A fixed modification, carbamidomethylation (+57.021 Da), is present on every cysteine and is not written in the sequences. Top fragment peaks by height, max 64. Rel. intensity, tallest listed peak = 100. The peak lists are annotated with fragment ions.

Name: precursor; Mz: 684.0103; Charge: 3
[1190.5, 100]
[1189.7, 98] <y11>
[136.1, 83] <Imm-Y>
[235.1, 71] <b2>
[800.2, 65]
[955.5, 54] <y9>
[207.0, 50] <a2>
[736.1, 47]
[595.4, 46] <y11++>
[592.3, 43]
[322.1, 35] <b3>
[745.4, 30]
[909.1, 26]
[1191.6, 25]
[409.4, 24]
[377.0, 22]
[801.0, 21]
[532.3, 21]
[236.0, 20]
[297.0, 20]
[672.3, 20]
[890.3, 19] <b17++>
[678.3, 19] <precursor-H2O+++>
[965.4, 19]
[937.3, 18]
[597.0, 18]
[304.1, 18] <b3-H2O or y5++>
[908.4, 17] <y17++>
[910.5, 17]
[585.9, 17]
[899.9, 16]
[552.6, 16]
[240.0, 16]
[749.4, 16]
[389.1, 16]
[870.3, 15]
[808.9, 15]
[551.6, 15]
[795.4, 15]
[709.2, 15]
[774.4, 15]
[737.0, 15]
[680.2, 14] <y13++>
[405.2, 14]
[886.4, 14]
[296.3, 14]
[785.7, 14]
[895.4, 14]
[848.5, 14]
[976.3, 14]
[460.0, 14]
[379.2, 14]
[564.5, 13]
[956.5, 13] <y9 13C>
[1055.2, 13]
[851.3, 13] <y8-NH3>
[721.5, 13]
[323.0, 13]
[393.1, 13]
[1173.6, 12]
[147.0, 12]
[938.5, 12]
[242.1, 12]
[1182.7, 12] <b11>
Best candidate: YASLQQGLPHSGGFFSTPR
Confidence in the match: near certain
Other contenders: none in contention
Formula: C93H136N26O27
Monoisotopic mass: 2049.0068 Da
Share of listed intensity explained: 36%
Backbone bonds with an ion: 7 of 18
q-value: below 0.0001
Species: Homo sapiens
Precursor neutral mass: 2049.009 Da
Residues whose order the peaks leave open: Y1-A2, L4-Q6, G7-L8, P9-H10, G12-T17, P18-R19

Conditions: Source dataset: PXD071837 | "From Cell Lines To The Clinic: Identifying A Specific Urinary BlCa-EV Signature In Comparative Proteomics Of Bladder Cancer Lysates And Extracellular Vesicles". Taxon: Homo sapiens. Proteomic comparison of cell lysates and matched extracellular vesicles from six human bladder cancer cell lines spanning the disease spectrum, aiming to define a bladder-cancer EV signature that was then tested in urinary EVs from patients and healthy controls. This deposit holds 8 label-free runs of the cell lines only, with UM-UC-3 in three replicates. enzyme=trypsin. MS2 spectra: HCD, acquired on Orbitrap Eclipse. MS2 resolution: low (0.5 m/z tolerance).